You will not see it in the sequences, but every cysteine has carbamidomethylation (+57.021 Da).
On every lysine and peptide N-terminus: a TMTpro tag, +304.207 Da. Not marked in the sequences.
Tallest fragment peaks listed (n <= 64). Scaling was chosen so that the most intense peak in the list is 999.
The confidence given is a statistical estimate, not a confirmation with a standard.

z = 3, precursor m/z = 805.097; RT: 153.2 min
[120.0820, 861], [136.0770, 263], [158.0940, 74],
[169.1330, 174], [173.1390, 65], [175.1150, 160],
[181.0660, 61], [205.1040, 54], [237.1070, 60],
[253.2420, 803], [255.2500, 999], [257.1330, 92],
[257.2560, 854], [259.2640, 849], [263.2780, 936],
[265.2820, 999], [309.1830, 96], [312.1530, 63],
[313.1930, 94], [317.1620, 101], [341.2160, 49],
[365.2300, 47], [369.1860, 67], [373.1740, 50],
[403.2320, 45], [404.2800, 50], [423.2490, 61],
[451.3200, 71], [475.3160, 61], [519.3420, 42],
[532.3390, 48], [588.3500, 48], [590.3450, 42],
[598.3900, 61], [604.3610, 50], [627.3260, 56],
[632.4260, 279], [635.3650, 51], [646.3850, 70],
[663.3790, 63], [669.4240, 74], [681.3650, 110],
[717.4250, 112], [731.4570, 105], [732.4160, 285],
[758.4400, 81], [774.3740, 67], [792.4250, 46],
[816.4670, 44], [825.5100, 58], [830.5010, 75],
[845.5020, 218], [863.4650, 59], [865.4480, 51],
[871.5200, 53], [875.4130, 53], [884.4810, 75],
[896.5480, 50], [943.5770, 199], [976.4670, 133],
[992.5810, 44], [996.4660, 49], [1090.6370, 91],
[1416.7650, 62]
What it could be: {"VAEQLFFGQITTGAQDDLR": "99%"}
Chemical formula: C101[13C]7H170N26[15N]2O34
Matched intensity: 17%
Bonds covered: 10 of 18
Measured neutral mass: 2412.269 Da
Order not shown by the fragments: F7-I10, G13-D16, D17-R19
Fragment assignments: 120.0820 imm. F, 158.0940 y1-NH3, 403.2320 y3, 404.2800 b1, 475.3160 b2, 604.3610 b3, 732.4160 b4, 774.3740 y7, 845.5020 b5, 875.4130 y8, 976.4670 y9, 992.5810 b6

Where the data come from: The sample was prepared from Cricetulus griseus. The study examines how S-sulfocysteine, a cysteine derivative used in feeds, is taken up and metabolized by antibody-producing CHO-K1 GS cells during a fed-batch process. Cells fed cysteine or S-sulfocysteine were sampled over culture days for metabolomics and TMT-based proteomics. These runs are high-pH fractions of one TMT-multiplexed day-10 proteome sample. Sample conditions: run type: fraction series; strain: CHO-K1 GS; material: cells; extract: tryptic peptides, high pH reversed-phase fraction; fraction: fraction 3. Proteolysis was carried out with trypsin. For these measurements the instrument was timsTOF Pro.